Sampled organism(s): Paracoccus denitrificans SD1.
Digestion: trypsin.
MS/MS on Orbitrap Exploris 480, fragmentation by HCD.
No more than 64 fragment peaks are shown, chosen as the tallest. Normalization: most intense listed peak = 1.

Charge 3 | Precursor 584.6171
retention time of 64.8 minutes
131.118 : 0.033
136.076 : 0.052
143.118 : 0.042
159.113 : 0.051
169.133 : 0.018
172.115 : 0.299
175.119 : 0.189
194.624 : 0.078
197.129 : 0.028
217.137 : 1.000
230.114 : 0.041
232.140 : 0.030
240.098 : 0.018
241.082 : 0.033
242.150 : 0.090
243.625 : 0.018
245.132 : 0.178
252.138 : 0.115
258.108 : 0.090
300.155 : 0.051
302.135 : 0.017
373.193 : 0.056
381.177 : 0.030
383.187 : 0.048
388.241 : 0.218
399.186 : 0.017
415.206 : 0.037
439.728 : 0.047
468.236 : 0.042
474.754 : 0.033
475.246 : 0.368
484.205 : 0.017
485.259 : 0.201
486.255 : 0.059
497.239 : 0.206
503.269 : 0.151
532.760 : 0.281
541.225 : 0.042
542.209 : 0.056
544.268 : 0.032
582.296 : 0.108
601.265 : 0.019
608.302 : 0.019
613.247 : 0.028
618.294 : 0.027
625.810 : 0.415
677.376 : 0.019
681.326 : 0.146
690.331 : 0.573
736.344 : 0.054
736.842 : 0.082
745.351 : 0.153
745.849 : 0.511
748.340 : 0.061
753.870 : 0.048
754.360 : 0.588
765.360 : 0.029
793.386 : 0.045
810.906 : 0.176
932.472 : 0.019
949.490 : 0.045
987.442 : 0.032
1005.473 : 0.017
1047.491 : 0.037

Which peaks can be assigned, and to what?
217.137 is a2 | 754.360 is y13++ | 690.331 is y12++ | 745.849 is y13-NH3++ | 625.810 is y11++ | 475.246 is y8++ | 532.760 is y9++ | 388.241 is y3 | 485.259 is y4-H2O | 175.119 is y1 | 245.132 is b2 | 810.906 is y14++ | 745.351 is y13-H2O++ | 503.269 is y4 | 681.326 is y12-H2O++ | 252.138 is y4++ | 582.296 is y10++ | 258.108 is int(QE) | 242.150 is int(LQ) | 194.624 is y3++ | 748.340 is y6-NH3 | 373.193 is b3 | 300.155 is int(DAL) | 383.187 is y6++ | 439.728 is y7++ | 949.490 is y8 | 230.114 is int(QE-CO) | 1047.491 is y9-NH3 | 765.360 is y6 | 618.294 is y5 | 601.265 is y5-NH3 | 240.098 is int(QE-H2O) | 243.625 is y4-NH3++ | 302.135 is int(SVD)

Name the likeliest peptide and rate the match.
MLQESVDALFDN[Deamidated]GRR (prob. 0.99)

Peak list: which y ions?
y1, y3, y4, y5, y6, y7, y8, y9, y10, y11, y12, y13 and y14.

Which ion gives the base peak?
Ion a2 is the peak at m/z 217.137: the first 2 residues (ML), charge 1+, minus CO.

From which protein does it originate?
DNA-directed RNA polymerase subunit beta' (rpoC, A1B017), residues 301 to 315.

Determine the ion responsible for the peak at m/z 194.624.
The annotation at m/z 194.624 is y3++, which stands for the last 3 residues (GRR), charge 2+.